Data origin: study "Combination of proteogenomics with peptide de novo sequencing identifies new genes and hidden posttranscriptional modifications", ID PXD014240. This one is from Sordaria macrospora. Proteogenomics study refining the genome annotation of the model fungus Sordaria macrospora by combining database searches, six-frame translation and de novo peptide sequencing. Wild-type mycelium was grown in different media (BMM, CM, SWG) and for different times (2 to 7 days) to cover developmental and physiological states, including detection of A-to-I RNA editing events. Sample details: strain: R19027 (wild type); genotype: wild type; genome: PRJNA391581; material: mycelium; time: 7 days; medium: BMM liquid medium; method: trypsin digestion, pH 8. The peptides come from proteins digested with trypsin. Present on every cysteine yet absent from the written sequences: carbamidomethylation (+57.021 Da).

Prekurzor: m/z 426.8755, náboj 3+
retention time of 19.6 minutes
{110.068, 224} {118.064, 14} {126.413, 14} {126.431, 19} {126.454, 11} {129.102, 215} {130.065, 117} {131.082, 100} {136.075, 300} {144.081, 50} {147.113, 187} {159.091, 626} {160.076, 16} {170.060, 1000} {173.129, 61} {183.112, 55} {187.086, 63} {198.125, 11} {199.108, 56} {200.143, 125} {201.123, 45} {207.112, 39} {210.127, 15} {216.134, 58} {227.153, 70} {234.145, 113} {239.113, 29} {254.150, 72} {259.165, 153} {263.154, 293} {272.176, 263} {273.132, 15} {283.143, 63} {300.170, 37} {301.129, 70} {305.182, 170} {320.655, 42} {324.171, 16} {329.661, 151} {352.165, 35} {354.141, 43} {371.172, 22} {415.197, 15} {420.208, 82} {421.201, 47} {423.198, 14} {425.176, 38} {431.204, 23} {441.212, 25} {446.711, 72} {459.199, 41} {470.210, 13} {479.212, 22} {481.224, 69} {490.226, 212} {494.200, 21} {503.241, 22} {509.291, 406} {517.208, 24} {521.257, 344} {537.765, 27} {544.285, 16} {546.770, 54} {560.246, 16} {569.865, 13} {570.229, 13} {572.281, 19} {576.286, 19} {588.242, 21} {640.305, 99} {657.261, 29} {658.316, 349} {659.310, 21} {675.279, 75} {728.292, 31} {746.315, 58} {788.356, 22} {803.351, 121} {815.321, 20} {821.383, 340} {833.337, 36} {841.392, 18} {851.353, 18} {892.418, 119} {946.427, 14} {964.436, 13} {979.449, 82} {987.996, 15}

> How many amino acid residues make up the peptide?
11 amino acid residues.

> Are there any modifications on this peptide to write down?
No reportable modification.

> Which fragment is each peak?
147.11 y1
234.15 y2
305.18 y3
420.21 y4
521.26 y5
658.32 y6
329.66 y6++
821.38 y7
892.42 y8
446.71 y8++
979.45 y9
490.23 y9++
546.77 y10++
300.17 b2
129.10 y1-H2O
216.13 y2-H2O
503.24 y5-H2O
640.31 y6-H2O
320.66 y6-H2O++
481.22 y9-H2O++
537.77 y10-H2O++
841.39 b7-H2O
272.18 a2
421.20 precursor-NH3+++
173.13 internal LS-CO
183.11 internal LS-H2O
201.12 internal LS
239.11 internal HT
301.13 internal YH
354.14 internal HTD
425.18 internal HTDA
459.20 internal SAYH
136.08 imm Y
159.09 imm W

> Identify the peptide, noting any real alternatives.
WLSAYHTDASK (very strong)

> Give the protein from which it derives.
Carbohydrate kinase PfkB domain-containing protein (SMACR_01846, A0A8S9A6G0), residues 380 to 390.

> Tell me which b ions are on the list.
b2.